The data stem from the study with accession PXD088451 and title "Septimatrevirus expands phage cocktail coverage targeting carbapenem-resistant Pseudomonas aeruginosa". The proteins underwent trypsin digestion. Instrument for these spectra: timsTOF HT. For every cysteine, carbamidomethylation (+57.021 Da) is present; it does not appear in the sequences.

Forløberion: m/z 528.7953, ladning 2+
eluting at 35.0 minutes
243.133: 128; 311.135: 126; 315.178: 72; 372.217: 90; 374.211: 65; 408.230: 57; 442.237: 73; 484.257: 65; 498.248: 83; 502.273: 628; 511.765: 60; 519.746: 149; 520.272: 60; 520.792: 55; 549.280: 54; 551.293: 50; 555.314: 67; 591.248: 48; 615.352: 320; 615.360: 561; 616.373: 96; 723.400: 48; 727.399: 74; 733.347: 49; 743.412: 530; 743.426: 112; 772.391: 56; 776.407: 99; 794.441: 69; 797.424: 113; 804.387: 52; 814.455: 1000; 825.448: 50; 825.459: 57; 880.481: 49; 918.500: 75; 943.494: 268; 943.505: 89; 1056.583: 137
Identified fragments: b2 = 243.133; y6^2 = 372.217; y3 = 374.211; b4 = 442.237; y4 = 502.273; p-17^2 = 520.272; b5 = 555.314; y5 = 615.360; y6 = 743.412; y7-17 = 797.424; y7 = 814.455; y8 = 943.494; p = 1056.583
Likeliest peptide: LEAQLQQAR
Confidence: 99%
Modifications: none | Calculated mass: 1055.5724 Da | Matched intensity: 64% | Bond coverage: 6 of 8 | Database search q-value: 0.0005 | Order not shown by the fragments: Q7-R9